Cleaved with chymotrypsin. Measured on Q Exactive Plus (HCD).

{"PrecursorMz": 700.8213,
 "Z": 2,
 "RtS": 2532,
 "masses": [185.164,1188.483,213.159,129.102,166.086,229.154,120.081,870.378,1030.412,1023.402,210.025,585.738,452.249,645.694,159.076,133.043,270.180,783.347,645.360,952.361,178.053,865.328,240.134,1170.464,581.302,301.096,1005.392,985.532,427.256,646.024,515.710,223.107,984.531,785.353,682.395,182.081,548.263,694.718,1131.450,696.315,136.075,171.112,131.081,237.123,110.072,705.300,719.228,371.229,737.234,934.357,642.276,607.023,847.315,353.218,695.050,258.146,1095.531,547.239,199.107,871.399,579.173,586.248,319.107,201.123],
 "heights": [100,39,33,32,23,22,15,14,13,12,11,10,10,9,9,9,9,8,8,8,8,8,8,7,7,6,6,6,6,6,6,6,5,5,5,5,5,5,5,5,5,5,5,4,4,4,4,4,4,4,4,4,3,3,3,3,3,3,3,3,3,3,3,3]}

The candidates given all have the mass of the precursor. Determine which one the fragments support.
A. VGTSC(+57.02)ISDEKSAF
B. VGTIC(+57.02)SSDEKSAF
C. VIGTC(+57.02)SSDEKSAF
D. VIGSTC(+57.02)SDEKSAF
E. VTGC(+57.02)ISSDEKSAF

C

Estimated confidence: 0.99
Fragment matches: 120.08 -> immonium F; 131.08 -> internal GT-CO; 133.04 -> immonium C(cam); 159.08 -> internal GT; 166.09 -> y1+; 171.11 -> internal IG; 185.16 -> a2+; 213.16 -> b2+; 237.12 -> y2+; 240.13 -> internal EK-H2O; 258.15 -> internal EK; 270.18 -> b3+; 301.10 -> internal GTC(+57.02)-H2O; 319.11 -> internal GTC(+57.02); 353.22 -> b4-H2O+; 371.23 -> b4+; 452.25 -> y4+; 515.71 -> y9++; 585.74 -> y11-H2O++; 642.28 -> y12-H2O++; 696.32 -> y6+; 783.35 -> y7+; 870.38 -> y8+; 1030.41 -> y9+; 1131.45 -> y10+; 1170.46 -> y11-H2O+; 1188.48 -> y11+